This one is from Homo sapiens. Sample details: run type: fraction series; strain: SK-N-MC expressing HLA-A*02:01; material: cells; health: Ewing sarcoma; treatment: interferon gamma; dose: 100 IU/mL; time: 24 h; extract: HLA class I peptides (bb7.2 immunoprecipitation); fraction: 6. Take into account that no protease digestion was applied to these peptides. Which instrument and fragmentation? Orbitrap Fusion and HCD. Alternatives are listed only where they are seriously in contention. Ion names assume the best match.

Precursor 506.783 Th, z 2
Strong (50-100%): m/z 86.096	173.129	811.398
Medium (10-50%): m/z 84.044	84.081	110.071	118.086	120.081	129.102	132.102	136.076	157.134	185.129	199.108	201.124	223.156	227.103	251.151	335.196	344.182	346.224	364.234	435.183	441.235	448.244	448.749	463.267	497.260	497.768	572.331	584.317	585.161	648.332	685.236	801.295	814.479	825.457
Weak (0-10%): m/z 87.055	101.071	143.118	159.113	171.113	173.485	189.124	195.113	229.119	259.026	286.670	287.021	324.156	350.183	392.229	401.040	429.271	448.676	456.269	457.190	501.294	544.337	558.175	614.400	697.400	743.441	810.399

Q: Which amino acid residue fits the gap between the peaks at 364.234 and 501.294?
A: The gap amounts to 137.060; the matching residue is histidine (H) at residue mass 137.059.

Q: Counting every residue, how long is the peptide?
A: Length: 9 residues.

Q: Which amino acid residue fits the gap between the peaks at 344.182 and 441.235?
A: Observed 97.053, residue mass 97.053, matched to proline (P).

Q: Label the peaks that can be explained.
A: y1 +V 118.086, y3 +PE 344.182, y4 +P 441.235, b2 +HL 251.151, b3 +I 364.234, b4 +H 501.294, b5 +A 572.331, b5(2+) 286.670, b6(2+) +P 335.196, b8(2+) +PE 448.244, y2-H2O 229.119, b3-H2O 346.224, a2 223.156, a5 544.337, PPE internal 324.156, imm(E-H2O) 84.044, imm(L/I) 86.096, imm(H) 110.071, b8(2+) M+1 448.749

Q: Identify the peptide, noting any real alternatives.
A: HLIHAPPEV, probability 99%

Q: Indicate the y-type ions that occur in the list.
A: y1, y3 and y4.

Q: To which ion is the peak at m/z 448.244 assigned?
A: m/z: 448.244 | Ion: b8(2+) | Description: the first 8 residues (HLIHAPPE), charge 2+

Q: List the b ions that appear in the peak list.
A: b2, b3, b4, b5, b6 and b8.